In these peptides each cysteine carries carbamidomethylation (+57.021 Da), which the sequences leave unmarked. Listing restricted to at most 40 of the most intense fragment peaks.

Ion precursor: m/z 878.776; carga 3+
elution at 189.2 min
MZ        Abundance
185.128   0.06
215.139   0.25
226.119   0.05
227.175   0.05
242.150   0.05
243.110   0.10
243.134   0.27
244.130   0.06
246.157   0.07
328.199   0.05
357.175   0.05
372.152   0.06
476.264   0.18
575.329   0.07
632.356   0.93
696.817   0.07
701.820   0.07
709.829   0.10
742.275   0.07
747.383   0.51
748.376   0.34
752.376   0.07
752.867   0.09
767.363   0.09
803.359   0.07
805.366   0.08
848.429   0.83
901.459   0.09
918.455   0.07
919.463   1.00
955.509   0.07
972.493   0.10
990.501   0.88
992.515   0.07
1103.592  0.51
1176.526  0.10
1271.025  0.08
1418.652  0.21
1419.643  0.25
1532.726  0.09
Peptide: IENQEGLDKFDEILAATDGVMVAR (very high)
PTMs: none; Bond coverage: 12 of 23; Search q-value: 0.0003; Observed mass: 2633.306 Da; Order taken from the database: I1-E2, Q4-E12, M21-V22, A23-R24
Ions assigned:
ion	m/z
y2 +AR	246.157
y4 +MV	476.264
y5 +V	575.329
y6 +G	632.356
y7 +D	747.383
y8 +T	848.429
y9 +A	919.463
y10 +A	990.501
y11 +L	1103.592
b2 +IE	243.134
b3 +N	357.175
b12	1418.652
b12^2	709.829
y3-NH3	328.199
y9-H2O	901.459
y10-H2O	972.493
b7-NH3	767.363
a2	215.139
int. LA	185.128
int. IL	227.175
int. NQ	243.110
int. DK	244.130
int. ENQ	372.152
b12 iso1	1419.643

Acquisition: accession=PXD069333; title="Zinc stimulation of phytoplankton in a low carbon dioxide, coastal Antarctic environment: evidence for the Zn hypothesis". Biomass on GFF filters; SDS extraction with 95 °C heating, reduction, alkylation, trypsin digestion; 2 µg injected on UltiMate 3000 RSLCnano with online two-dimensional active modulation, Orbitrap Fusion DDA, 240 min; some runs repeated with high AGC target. Proteins were digested with trypsin. Acquisition instrument: Orbitrap Fusion.